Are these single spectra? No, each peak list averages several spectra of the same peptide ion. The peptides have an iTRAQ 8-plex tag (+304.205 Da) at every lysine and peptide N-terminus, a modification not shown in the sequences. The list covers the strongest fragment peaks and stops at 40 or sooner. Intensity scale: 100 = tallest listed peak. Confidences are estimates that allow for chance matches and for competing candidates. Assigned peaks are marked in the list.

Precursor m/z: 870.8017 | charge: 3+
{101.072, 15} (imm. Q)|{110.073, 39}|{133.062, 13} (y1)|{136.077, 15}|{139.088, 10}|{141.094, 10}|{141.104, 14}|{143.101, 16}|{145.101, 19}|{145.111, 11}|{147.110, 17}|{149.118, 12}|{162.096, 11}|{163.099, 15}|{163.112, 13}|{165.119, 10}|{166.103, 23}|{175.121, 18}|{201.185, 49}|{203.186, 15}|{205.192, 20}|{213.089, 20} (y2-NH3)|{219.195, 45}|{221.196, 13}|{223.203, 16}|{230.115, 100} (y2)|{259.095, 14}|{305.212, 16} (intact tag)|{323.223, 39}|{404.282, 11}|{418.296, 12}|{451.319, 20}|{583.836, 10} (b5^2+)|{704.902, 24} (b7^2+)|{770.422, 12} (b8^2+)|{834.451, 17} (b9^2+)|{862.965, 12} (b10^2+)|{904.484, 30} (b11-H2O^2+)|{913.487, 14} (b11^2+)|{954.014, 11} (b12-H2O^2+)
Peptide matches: {"AKEDNIEMQGTVLETLPN": "high, 90%"}
Chemical formula: C98[13C]14H188N28[15N]2O38S
Theoretical neutral mass: 2609.3832 Da
Share of listed intensity explained: 37%
Source protein: Translation initiation factor IF-1 (infA, P69222)
Protein's organism: Escherichia coli
Residues whose order the peaks leave open: A1-N5, I6-E7, V12-L16

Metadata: The analysed material came from Escherichia coli. Acquired with HCD fragmentation.